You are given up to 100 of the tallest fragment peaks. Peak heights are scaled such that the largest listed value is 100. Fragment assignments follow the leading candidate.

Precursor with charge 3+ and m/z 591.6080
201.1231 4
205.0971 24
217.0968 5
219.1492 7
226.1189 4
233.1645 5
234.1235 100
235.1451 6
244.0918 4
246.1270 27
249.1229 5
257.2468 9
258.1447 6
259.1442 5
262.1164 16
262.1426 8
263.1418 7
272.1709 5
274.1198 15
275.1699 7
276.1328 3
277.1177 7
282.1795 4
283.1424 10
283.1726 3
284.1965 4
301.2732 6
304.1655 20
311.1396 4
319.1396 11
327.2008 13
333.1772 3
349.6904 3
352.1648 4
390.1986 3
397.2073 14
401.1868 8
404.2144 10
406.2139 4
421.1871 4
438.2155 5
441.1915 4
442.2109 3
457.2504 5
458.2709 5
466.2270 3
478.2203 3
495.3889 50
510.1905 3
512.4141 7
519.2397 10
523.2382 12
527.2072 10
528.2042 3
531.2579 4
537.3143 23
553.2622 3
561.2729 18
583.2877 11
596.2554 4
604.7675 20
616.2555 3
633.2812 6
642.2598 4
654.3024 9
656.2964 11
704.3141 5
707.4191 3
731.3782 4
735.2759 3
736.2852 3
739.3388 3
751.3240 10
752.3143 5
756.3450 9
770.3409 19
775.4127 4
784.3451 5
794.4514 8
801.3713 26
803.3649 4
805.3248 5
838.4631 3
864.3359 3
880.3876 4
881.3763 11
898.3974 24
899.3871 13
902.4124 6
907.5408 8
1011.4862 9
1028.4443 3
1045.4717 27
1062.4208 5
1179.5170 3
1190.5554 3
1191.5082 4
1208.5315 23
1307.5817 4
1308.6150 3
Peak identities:
262.1426  y_2+
333.1772  y_3+
404.2144  y_4+
519.2397  y_5+
656.2964  y_6+
770.3409  y_7+
898.3974  y_8+
1045.4717  y_9+
523.2382  y_9++
1208.5315  y_10+
604.7675  y_10++
1307.5817  y_11+
654.3024  y_11++
262.1164  b_2+
319.1396  b_3+
756.3450  b_13++
880.3876  y_8-H2O+
881.3763  y_8-NH3+
441.1915  y_8-NH3++
1028.4443  y_9-NH3+
1191.5082  y_10-NH3+
596.2554  y_10-NH3++
805.3248  b_14-NH3++
234.1235  a_2+
304.1655  GFV internal
352.1648  FGF internal
Proposed peptide: (cam)-GFGFVYFQNHDAADK, probability 65%
Precursor neutral mass: 1771.802 Da

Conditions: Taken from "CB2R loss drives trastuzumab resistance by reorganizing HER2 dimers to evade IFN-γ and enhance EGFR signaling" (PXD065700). Species sampled: Homo sapiens. Conditions of this sample: strain: HEK293T; material: cells; genotype: wild type. The protein sample was treated with trypsin for digestion. Instrument and fragmentation method: Q Exactive, HCD.